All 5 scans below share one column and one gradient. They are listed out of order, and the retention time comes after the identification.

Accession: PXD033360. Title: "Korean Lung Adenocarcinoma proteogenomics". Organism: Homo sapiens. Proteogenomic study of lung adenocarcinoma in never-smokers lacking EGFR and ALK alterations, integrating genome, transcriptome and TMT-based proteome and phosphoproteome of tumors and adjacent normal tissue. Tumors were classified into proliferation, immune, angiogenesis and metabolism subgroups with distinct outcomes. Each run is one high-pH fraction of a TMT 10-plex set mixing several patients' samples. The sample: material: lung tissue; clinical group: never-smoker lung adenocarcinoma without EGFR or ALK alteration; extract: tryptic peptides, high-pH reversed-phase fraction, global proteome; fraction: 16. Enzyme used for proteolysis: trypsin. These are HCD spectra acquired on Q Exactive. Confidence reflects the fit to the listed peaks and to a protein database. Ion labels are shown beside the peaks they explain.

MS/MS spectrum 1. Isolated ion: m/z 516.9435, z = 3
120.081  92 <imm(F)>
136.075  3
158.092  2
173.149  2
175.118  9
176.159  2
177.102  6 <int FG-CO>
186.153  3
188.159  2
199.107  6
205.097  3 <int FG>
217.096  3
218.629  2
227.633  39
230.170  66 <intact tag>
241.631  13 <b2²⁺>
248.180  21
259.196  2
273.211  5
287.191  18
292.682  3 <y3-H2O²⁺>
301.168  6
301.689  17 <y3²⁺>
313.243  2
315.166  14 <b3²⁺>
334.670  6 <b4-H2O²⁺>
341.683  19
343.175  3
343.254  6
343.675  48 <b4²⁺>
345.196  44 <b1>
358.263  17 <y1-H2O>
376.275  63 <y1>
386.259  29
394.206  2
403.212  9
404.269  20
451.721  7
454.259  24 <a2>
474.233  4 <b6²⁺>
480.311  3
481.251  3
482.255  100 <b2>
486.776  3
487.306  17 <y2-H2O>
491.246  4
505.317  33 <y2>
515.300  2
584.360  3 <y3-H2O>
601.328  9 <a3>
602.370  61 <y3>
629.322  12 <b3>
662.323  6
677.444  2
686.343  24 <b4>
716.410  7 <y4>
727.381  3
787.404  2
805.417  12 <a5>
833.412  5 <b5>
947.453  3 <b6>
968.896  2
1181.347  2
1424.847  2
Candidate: [TMT6plex]-DHFGFNPEK[TMT6plex]
ID confidence: 0.99
tR = 120.2 min

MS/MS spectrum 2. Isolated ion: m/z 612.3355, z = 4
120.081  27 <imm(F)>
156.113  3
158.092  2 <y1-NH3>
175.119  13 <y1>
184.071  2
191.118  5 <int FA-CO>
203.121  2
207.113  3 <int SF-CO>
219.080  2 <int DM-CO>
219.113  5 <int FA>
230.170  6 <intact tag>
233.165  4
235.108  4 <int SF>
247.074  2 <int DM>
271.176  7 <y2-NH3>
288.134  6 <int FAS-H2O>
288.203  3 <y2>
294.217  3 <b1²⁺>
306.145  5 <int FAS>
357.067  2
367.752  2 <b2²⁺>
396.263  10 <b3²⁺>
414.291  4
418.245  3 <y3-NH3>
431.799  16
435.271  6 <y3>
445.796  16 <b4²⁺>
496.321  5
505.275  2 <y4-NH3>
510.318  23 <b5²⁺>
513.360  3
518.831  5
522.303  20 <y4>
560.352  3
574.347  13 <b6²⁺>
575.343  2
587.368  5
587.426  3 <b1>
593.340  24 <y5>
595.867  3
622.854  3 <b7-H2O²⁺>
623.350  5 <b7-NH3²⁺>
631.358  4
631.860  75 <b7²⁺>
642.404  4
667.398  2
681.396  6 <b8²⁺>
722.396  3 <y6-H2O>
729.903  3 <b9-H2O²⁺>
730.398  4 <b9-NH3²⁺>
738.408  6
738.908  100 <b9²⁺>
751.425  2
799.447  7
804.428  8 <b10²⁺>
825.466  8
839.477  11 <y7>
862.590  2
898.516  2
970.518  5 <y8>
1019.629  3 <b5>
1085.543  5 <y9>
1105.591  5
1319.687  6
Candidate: [TMT6plex]-K[TMT6plex]FGVEQDVDMVFASFIR
ID confidence: 0.99
tR = 176.2 min

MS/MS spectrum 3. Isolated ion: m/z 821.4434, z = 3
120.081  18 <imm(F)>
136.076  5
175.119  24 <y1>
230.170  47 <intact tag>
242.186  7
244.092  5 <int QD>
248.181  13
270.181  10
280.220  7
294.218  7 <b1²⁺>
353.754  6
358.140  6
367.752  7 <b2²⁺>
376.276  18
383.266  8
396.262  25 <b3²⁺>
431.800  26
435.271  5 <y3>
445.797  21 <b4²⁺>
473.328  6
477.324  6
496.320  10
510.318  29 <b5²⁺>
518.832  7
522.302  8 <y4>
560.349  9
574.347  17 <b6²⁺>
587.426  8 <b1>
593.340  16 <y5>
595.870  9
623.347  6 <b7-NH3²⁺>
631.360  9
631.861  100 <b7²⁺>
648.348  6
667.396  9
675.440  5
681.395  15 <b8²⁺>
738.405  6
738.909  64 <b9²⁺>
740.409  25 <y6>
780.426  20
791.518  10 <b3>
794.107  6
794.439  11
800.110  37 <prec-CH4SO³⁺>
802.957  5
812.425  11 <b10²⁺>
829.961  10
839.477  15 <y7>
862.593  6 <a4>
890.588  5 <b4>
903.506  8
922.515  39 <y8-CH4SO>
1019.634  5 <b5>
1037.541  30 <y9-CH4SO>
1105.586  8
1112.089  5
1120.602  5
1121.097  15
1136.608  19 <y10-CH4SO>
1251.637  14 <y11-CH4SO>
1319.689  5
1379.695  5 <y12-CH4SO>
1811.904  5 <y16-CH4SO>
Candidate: [TMT6plex]-K[TMT6plex]FGVEQDVDM[Oxidation]VFASFIR
ID confidence: 0.99
tR = 173.6 min

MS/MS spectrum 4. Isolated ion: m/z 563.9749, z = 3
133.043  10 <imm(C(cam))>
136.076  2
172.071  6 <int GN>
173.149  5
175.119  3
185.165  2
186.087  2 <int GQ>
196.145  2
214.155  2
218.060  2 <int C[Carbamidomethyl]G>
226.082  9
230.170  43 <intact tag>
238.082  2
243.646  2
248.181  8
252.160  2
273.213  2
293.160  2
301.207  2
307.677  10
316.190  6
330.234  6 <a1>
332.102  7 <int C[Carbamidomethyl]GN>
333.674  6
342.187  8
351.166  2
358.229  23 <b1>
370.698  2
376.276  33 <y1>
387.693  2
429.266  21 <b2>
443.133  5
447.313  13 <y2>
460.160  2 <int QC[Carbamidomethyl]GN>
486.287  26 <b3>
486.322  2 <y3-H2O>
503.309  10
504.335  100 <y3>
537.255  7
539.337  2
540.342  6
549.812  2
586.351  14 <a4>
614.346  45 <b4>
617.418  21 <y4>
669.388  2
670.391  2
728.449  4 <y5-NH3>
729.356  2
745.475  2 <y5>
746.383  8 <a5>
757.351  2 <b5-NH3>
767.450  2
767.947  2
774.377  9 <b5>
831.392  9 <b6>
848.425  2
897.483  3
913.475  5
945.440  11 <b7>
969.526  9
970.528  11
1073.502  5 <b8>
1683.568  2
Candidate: [TMT6plex]-QAGQC[Carbamidomethyl]GNQIGAK[TMT6plex]
ID confidence: 0.99
tR = 91.9 min

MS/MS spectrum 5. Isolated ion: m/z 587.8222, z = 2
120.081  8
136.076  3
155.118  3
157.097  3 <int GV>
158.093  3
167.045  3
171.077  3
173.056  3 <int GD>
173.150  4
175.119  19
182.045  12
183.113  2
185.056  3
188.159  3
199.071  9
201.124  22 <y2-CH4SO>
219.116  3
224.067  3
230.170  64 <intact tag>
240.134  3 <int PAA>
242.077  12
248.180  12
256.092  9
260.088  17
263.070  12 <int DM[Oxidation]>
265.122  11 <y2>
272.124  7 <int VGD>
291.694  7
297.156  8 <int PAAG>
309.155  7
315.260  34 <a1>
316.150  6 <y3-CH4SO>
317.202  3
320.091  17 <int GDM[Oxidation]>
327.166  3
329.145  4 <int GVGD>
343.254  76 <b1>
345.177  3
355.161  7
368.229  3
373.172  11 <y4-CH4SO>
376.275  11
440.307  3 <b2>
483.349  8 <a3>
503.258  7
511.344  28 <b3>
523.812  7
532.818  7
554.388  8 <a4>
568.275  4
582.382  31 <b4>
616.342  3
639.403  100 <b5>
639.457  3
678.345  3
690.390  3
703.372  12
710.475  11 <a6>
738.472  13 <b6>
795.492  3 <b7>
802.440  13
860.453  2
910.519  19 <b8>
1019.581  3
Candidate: [TMT6plex]-LPAAGVGDM[Oxidation]V
ID confidence: 0.99
tR = 148.5 min